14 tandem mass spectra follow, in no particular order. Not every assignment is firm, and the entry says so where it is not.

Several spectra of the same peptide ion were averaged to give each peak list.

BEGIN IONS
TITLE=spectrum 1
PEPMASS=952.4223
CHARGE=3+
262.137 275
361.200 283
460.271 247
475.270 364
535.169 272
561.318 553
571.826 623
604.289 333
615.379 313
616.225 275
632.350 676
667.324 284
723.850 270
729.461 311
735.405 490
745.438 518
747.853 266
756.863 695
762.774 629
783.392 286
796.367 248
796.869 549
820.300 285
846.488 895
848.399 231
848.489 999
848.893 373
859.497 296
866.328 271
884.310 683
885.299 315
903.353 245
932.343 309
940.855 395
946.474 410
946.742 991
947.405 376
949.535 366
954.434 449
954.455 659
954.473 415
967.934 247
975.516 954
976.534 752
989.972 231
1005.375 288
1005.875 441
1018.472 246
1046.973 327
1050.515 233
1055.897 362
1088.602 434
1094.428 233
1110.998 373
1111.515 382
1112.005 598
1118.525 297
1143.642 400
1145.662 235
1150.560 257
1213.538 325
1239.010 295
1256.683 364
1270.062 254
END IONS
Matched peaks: y2 +DK = 262.14 | y3 +V = 361.20 | y4 +V = 460.27 | y5 +T = 561.32 | y6 +A = 632.35 | y7 +L = 745.44 | y8 +T = 846.49 | y9 +E = 975.52 | y10 +L = 1088.60 | y13(2+) +NDE = 723.85 | y23(2+) = 1270.06 | b9 = 903.35 | b16(2+) = 884.31 | b17(2+) +L = 940.86 | b18(2+) +E = 1005.38 | b19(2+) +T = 1055.90 | y17-H2O(2+) = 967.93 | b17-NH3(2+) = 932.34 | b23-H2O(2+) = 1239.01 | p-NH3(3+) = 946.74 | y9 iso1 = 976.53 | b18(2+) iso1 = 1005.88
Plausible peptides:
1. GMQNGDDGKDDFENDELETLATVVDK [very likely]
PTMs: none
Formula: C117H183N31O50S

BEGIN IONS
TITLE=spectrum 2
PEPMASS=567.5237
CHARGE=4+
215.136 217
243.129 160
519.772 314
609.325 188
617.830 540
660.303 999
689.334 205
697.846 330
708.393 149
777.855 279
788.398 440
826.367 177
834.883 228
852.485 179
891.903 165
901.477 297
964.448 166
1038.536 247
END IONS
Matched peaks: y5 = 660.30 | y6 +K = 788.40 | y7 +L = 901.48 | y8 +H = 1038.54 | y8(2+) = 519.77 | y10(2+) +PV = 617.83 | y11(2+) +C(cam) = 697.85 | y12(2+) +C(cam) = 777.86 | y13(2+) +N = 834.88 | y14(2+) +N = 891.90 | b2 +EL = 243.13 | y10-NH3(2+) = 609.33 | y11-NH3(2+) = 689.33 | y13-NH3(2+) = 826.37 | a2 = 215.14
Plausible peptides:
1. ELLENNC(cam)C(cam)PVHLKPC(cam)VER [near certain]
PTMs: carbamidomethylation on C7, carbamidomethylation on C8 and carbamidomethylation on C15
Formula: C94H155N29O30S3

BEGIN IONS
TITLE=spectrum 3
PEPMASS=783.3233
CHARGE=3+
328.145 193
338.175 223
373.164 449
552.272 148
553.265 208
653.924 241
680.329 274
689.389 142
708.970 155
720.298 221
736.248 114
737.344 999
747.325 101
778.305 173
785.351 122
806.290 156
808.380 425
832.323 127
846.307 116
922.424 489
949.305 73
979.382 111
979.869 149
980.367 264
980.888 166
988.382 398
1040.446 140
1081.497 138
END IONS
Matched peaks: y2 +YR = 338.18 | y4 +DV = 552.27 | y5 +Q = 680.33 | y6 +G = 737.34 | y7 +A = 808.38 | y8 +N = 922.42 | y17(2+) = 988.38 | b4 = 373.16 | b8 = 846.31 | y17-H2O(2+) = 979.38 | y17-NH3(2+) = 979.87 | int. PTDC(cam)FD = 736.25 | y17-NH3(2+) iso1 = 980.37
Plausible peptides:
1. GDLSPTDC(cam)FDC(cam)GTNAGQDVYR [very likely]
PTMs: carbamidomethylation on C8 and carbamidomethylation on C11
Formula: C95H142N28O38S2

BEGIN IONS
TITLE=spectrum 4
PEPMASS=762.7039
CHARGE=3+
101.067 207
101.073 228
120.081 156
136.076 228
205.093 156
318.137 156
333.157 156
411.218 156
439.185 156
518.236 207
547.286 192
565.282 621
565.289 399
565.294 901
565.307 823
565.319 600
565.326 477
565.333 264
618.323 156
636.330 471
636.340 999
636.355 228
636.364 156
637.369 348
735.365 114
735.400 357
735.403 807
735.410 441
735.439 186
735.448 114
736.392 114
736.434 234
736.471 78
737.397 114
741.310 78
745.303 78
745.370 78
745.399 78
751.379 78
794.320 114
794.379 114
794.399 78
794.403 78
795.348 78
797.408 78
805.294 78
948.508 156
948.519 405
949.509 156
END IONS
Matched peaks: y3 +YTK = 411.22 | y5 +PG = 565.29 | y6 +A = 636.34 | y7 +V = 735.40 | y9 +NV = 948.52 | b2 +GF = 205.09 | b3 +Q = 333.16 | b5 +QG = 518.24 | b7 +LY = 794.38 | y5-H2O = 547.29 | y6-H2O = 618.32 | imm(Q) = 101.07 | imm(F) = 120.08 | imm(Y) = 136.08 | y9 iso1 = 949.51
Plausible peptides:
1. GFQQGLYMGNGGGANVVAPGYTK [very likely]
PTMs: none
Formula: C101H152N28O31S

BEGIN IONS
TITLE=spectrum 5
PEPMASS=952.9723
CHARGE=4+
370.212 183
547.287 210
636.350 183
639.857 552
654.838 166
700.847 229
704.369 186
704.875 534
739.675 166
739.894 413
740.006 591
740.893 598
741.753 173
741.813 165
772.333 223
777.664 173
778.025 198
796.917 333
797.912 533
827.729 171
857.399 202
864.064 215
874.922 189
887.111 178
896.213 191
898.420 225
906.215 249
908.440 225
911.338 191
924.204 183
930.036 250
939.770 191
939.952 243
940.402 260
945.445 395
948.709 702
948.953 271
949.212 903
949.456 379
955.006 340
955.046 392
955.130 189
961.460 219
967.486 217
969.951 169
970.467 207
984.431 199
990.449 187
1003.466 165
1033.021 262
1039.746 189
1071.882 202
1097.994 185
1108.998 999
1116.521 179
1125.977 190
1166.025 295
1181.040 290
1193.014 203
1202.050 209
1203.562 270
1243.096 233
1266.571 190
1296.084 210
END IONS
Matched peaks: y15(2+) = 857.40 | y19(2+) = 1109.00 | y19(3+) = 739.68 | y20(2+) +N = 1166.03 | y20(3+) = 777.66 | b13(2+) = 639.86 | b14(2+) +E = 704.37 | b15(2+) +A = 739.89 | b16(2+) +N = 796.92 | b31(3+) = 1116.52 | y12-NH3(2+) = 654.84 | y21-NH3(2+) = 1193.01 | p-NH3(4+) = 948.71 | p-NH3(4+) iso1 = 948.95 | p-NH3(4+) iso2 = 949.21 | p-NH3(4+) iso3 = 949.46
Plausible peptides:
1. GKPVAVVVLDGWGEANPDQYN(deam)C(cam)IHVAQTPVMDSLK [long shot]
2. GKPVAVVVLDGWGEANPDQYNC(cam)IHVAQ(deam)TPVMDSLK [long shot]
3. GKPVAVVVLDGWGEANPDQ(deam)YNC(cam)IHVAQTPVMDSLK [long shot]
These differ only in where the modification sits.

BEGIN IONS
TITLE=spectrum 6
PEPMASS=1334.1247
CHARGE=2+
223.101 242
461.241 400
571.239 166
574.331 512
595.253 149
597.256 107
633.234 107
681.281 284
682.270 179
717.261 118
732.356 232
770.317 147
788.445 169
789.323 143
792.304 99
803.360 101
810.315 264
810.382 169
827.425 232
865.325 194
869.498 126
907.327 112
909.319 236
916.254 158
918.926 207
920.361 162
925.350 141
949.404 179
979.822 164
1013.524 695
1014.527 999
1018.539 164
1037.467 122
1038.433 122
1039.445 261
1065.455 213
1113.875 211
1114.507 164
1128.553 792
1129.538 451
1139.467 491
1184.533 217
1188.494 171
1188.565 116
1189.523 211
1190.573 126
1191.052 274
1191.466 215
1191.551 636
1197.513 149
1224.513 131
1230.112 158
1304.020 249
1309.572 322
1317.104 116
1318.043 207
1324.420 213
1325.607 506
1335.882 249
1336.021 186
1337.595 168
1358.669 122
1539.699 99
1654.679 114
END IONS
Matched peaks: y4 = 461.24 | y5 +I = 574.33 | y9 = 1013.52 | y10 +D = 1128.55 | y12 +TE = 1358.67 | y19(2+) = 1037.47 | b6 = 681.28 | b7 +E = 810.32 | b8 +D = 925.35 | b9 +L = 1038.43 | b10 +T = 1139.47 | b12 +GL = 1309.57 | b14 +TE = 1539.70 | b15 +D = 1654.68 | b7-H2O = 792.30 | b8-H2O = 907.33 | p-NH3(2+) = 1325.61 | y10 iso1 = 1129.54
Plausible peptides:
1. GPFEYSEDLTGLTEDPENVISAQR [very likely]
PTMs: none
Formula: C115H175N29O44

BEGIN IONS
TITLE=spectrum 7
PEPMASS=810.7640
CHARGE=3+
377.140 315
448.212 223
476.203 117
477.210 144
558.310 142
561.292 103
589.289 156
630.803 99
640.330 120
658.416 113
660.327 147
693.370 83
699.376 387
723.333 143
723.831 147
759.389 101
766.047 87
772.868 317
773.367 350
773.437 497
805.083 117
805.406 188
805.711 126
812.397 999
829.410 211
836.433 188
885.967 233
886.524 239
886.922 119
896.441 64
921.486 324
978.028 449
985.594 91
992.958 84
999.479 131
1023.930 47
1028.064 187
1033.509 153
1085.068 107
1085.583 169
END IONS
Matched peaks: y6 = 658.42 | y7 +N(deam) = 773.44 | y8 +I = 886.52 | y9 +V = 985.59 | y13(2+) = 699.38 | y15(2+) +HH = 836.43 | y16(2+) +V = 885.97 | y17(2+) +A = 921.49 | y18(2+) +L = 978.03 | y20(2+) +DV = 1085.07 | b4 = 377.14 | b5 +V = 476.20 | b6 +L = 589.29 | b7 +A = 660.33 | b8 +V = 759.39 | b9 +H = 896.44 | b10 +H = 1033.51 | b14(2+) = 723.33 | b15(2+) +V = 772.87 | b16(2+) +I = 829.41 | b17(2+) +N(deam) = 886.92 | a5 = 448.21 | a6 = 561.29 | p-NH3(3+) = 805.08 | b14(2+) iso1 = 723.83 | b15(2+) iso1 = 773.37 | p-NH3(3+) iso1 = 805.41 | y20(2+) iso1 = 1085.58
Plausible peptides:
1. GGFDVLAVHHPEGEVIN(deam)SVIIAR [near certain]
PTMs: deamidation on N17
Formula: C109H172N30O33

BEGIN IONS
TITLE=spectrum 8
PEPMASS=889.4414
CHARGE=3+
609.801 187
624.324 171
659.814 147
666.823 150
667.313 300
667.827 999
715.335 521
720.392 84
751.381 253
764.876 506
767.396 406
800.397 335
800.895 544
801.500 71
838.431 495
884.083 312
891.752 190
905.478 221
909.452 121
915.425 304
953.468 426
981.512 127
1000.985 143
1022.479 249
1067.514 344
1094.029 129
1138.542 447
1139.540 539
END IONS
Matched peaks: y6 = 767.40 | y7 +A = 838.43 | y8 +N(deam) = 953.47 | y9 +N = 1067.51 | y10 +A = 1138.54 | y12(2+) +PV = 667.83 | b6 = 624.32 | b12(2+) = 666.82 | b13(2+) +P = 715.34 | b14(2+) +V = 764.88 | b15(2+) +A = 800.40 | b7-NH3 = 720.39 | b15(2+) iso1 = 800.90 | y10 iso1 = 1139.54
Plausible peptides:
1. GPLENLLDHLDDPVANN(deam)AWVYATK [very likely]
PTMs: deamidation on N17
Formula: C120H180N30O39

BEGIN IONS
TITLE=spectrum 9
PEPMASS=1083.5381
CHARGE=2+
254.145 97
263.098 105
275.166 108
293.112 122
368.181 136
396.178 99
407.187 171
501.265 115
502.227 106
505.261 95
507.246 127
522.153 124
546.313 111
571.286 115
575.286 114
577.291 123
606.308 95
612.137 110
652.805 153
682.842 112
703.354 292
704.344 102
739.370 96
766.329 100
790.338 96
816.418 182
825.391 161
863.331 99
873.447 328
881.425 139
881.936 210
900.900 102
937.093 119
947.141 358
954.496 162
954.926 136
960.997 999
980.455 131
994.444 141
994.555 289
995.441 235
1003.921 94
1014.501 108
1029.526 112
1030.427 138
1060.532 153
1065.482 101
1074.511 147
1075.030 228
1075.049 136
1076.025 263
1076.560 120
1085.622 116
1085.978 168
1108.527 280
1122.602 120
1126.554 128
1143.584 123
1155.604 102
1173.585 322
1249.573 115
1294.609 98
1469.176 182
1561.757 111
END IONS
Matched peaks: y2 +QK = 275.17 | y4 +HY = 575.29 | y5 +Q = 703.35 | y6 +L = 816.42 | y7 +G = 873.45 | b2 +EY = 293.11 | b5 +LLS = 606.31 | b6 +C(cam) = 766.33 | b8 +DL = 994.44 | y9-NH3 = 1155.60 | b4-H2O = 501.27 | b7-H2O = 863.33 | p-H2O(2+) = 1074.51 | p-NH3(2+) = 1075.03 | int. C(cam)DLL = 502.23
Plausible peptides:
1. EYLLSC(cam)DLLWGLQHYQK [near certain]
PTMs: carbamidomethylation on C6
Formula: C100H148N24O28S

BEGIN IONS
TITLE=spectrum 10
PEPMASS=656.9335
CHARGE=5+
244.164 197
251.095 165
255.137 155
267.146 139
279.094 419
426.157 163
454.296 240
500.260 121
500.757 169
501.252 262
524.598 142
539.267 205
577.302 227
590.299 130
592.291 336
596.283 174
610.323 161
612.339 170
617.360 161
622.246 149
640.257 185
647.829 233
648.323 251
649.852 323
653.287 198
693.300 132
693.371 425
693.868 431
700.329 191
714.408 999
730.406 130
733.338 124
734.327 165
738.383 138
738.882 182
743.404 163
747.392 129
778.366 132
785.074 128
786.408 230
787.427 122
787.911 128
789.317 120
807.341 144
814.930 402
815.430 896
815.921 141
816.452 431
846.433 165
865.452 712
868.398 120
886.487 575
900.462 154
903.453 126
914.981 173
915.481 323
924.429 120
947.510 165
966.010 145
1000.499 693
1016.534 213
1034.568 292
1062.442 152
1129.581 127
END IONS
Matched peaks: y2 +VH = 255.14 | y4 +FH = 539.27 | y5 +G = 596.28 | y6 +H = 733.34 | y7 +L = 846.43 | y8 +G = 903.45 | y9 +P = 1000.50 | y9(2+) = 500.76 | y12(2+) +GLK = 649.85 | y13(2+) +S = 693.37 | y15(2+) +SV = 786.41 | y15(3+) = 524.60 | y16(2+) +G = 814.93 | y17(2+) +T = 865.45 | y17(3+) = 577.30 | y18(2+) +V = 914.98 | y18(3+) = 610.32 | b8 = 924.43 | b7-NH3 = 778.37 | a3 = 244.16 | int. PTTVT = 500.26 | y13(2+) iso1 = 693.87 | y18(2+) iso1 = 915.48
Plausible peptides:
1. GTIFFTQEGDGPTTVTGSVSGLKPGLHGFHVH [very likely]
PTMs: none
Formula: C148H222N40O45
Protein: Superoxide dismutase [Cu-Zn] 4A (SODCC.3, P23345)
Location: 16-47

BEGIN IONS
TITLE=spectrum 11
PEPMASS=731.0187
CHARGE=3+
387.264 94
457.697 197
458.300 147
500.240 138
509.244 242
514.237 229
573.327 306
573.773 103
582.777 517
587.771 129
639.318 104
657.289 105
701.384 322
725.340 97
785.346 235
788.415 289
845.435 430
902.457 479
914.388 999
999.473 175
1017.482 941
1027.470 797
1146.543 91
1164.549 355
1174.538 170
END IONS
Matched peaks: y3 +LVR = 387.26 | y4 +A = 458.30 | y5 +D = 573.33 | y6 +Q = 701.38 | y7 +S = 788.42 | y8 +G = 845.44 | y9 +G = 902.46 | y10 +N(deam) = 1017.48 | y10(2+) = 509.24 | y11 +F = 1164.55 | y11(2+) = 582.78 | y12(2+) +L = 639.32 | b6 = 657.29 | b7 +Q = 785.35 | b8 +E = 914.39 | b8(2+) = 457.70 | b9 +L = 1027.47 | b9(2+) = 514.24 | b10 +F = 1174.54 | b10(2+) = 587.77 | y10-H2O = 999.47 | y10-H2O(2+) = 500.24 | y11-H2O = 1146.54 | y11-H2O(2+) = 573.77 | p-NH3(3+) = 725.34
Plausible peptides:
1. GLFHSDQELFN(deam)GGSQDALVR [near certain]
PTMs: deamidation on N11
Formula: C95H143N27O33

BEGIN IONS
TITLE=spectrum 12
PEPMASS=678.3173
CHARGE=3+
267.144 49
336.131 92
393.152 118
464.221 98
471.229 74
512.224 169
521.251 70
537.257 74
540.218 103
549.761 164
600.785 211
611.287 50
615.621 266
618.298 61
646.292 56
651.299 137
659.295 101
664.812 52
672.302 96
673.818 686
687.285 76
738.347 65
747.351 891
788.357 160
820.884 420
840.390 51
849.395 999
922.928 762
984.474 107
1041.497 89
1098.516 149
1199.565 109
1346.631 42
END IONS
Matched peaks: y5 = 537.26 | y6 +N = 651.30 | y7 +H = 788.36 | y9 +PV = 984.47 | y10 +G = 1041.50 | y10(2+) = 521.25 | y11 +G = 1098.52 | y11(2+) = 549.76 | y12 +T = 1199.57 | y13 +F = 1346.63 | y13(2+) = 673.82 | y14(2+) +F = 747.35 | y15(2+) +F = 820.88 | y16(2+) +G = 849.40 | y17(2+) +F = 922.93 | y17(3+) = 615.62 | b3 +GMF = 336.13 | b4 +G = 393.15 | b5 +F = 540.22 | b6 +F = 687.29 | y13-H2O(2+) = 664.81 | y14-H2O(2+) = 738.35 | y16-H2O(2+) = 840.39 | a5 = 512.22 | a6 = 659.30 | p-H2O(3+) = 672.30
Plausible peptides:
1. GMFGFFFTGGPVHNFGDAK [near certain]
PTMs: none
Formula: C97H129N23O24S

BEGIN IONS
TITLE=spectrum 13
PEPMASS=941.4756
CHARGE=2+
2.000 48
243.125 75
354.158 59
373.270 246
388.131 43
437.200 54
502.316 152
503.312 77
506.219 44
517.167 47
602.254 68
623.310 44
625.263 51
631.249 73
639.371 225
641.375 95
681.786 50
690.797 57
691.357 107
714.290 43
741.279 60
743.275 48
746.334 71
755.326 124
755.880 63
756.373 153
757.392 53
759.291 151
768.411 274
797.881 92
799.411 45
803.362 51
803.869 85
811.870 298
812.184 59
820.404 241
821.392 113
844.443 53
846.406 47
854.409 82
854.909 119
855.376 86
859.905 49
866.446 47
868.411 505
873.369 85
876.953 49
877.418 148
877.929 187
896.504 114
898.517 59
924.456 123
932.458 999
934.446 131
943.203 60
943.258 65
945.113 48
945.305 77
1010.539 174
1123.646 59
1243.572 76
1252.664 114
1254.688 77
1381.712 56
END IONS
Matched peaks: y3 +LLK = 373.27 | y4 +E = 502.32 | y5 +H = 639.37 | y6 +E = 768.41 | y7 +K = 896.50 | y8 +N = 1010.54 | y9 +L = 1123.65 | y10 +E = 1252.66 | y11 +E = 1381.71 | y11(2+) = 691.36 | y12(2+) +E = 755.88 | y13(2+) +E = 820.40 | y14(2+) +L = 876.95 | b2 +EL = 243.13 | b6 = 759.29 | b10 = 1243.57 | b11(2+) +H = 690.80 | b12(2+) +E = 755.33 | b13(2+) +L = 811.87 | b14(2+) +L = 868.41 | b3-H2O = 354.16 | b6-H2O = 741.28 | b11-H2O(2+) = 681.79 | b12-H2O(2+) = 746.33 | b13-NH3(2+) = 803.36 | b14-NH3(2+) = 859.91 | p-H2O(2+) = 932.46 | int. EEE = 388.13 | int. EEEE = 517.17 | y4 iso1 = 503.31 | b13-NH3(2+) iso1 = 803.87
Plausible peptides:
1. ELEEEELNKEHELLK [near certain]
PTMs: none
Formula: C81H132N20O31

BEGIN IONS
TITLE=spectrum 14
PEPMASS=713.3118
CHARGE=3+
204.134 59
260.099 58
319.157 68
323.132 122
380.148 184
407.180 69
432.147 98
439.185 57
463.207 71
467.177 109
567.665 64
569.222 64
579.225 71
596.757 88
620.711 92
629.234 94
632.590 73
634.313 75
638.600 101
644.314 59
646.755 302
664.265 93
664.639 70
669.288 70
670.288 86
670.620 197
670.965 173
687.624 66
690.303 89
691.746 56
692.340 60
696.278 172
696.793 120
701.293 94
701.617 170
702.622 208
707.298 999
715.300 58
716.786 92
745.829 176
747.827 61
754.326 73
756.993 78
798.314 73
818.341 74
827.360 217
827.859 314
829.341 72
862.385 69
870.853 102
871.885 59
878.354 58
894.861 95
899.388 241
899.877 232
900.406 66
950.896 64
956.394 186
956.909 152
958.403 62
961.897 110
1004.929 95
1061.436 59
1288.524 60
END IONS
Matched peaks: y2 +GK = 204.13 | y3 +N(deam) = 319.16 | y5 +GS = 463.21 | y8 +HYD = 878.35 | y11(2+) +HYN = 646.76 | y12(2+) +V = 696.28 | y13(2+) +V = 745.83 | y14(2+) +Y = 827.36 | y15(2+) +S = 870.85 | y16(2+) +G = 899.39 | y17(2+) +N = 956.39 | y18(2+) +P = 1004.93 | y18(3+) = 670.29 | y10-H2O(2+) = 569.22 | y14-H2O(2+) = 818.34 | b3-H2O = 323.13 | b4-H2O = 380.15 | b5-H2O = 467.18 | b8-NH3 = 829.34 | b12-H2O(2+) = 690.30 | p-H2O(3+) = 707.30 | int. GSYV = 407.18 | y18(3+) iso1 = 670.62 | y18(3+) iso2 = 670.97 | y14(2+) iso1 = 827.86 | y16(2+) iso1 = 899.88 | y17(2+) iso1 = 956.91
Plausible peptides:
1. EPNGSYVVHYNHYDGSN(deam)GK [near certain]
PTMs: deamidation on N17
Formula: C93H128N26O33

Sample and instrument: Organism of origin: Zea mays. The data were collected using CID fragmentation.